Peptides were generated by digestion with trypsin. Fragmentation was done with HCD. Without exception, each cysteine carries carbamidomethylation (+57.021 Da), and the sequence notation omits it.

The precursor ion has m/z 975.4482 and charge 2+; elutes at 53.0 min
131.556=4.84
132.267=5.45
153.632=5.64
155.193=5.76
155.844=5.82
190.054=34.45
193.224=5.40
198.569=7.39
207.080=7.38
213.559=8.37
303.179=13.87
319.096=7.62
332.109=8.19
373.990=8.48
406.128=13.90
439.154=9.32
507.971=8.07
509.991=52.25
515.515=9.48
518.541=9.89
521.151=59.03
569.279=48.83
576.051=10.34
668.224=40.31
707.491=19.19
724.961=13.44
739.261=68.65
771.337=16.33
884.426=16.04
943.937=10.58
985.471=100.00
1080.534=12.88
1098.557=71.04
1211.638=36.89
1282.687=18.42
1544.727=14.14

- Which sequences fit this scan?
  [Acetyl]-M[Oxidation]ESDFALLTLSDHEQR - high

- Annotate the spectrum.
  190.05	b1
303.18	y2
319.10	b2
332.11	int ESD
406.13	b3
521.15	b4
569.28	y4
668.22	b5
739.26	b6
771.34	y6
884.43	y7
985.47	y8
1080.53	y9-18
1098.56	y9
1211.64	y10
1282.69	y11